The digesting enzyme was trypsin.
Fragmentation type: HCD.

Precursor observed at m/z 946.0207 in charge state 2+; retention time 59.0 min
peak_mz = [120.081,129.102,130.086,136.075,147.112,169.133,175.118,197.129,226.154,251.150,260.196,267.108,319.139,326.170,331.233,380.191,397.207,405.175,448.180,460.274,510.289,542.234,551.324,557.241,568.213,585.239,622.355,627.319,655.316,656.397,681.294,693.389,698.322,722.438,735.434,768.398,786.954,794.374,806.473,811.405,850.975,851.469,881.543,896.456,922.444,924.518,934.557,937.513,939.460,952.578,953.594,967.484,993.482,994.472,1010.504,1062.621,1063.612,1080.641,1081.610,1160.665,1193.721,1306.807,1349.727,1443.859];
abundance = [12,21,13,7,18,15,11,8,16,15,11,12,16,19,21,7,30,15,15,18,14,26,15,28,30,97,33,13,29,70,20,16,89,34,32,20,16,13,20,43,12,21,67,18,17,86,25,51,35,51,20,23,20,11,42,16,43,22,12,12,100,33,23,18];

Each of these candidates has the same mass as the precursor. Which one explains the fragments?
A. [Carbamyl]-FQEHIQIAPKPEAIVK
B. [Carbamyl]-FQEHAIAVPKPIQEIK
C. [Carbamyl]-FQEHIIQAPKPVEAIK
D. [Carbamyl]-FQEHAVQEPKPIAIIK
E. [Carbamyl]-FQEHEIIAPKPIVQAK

C
Ion matches (b and y): 16 for A, 12 for B, 21 for C, 10 for D and 9 for E.

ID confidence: confident
Peak labels: y1 at 147.112; y2 at 260.196; y3 at 331.233; y4 at 460.274; y6 at 656.397; y8 at 881.543; y9 at 952.578; y10 at 1080.641; y11 at 1193.721; y12 at 1306.807; y13 at 1443.859; y13++ at 722.438; y14++ at 786.954; y15++ at 850.975; b2 at 319.139; b3 at 448.180; b4 at 585.239; b5 at 698.322; b6 at 811.405; b7 at 939.460; b8 at 1010.504; y1-H2O at 129.102; y1-NH3 at 130.086; y9-H2O at 934.557; y10-H2O at 1062.621; y10-NH3 at 1063.612; b4-NH3 at 568.213; b5-NH3 at 681.294; b6-NH3 at 794.374; b7-NH3 at 922.444; b8-NH3 at 993.482; a4 at 557.241; precursor-NH3++ at 937.513; internal-PV-CO at 169.133; internal-PV at 197.129; internal-PK at 226.154; internal-HI at 251.150; internal-EH at 267.108; internal-PVE at 326.170; internal-EHI at 380.191; internal-PVEA at 397.207; internal-PVEAI at 510.289; internal-PKPVEA at 622.355; imm F at 120.081; y15++ isotope at 851.469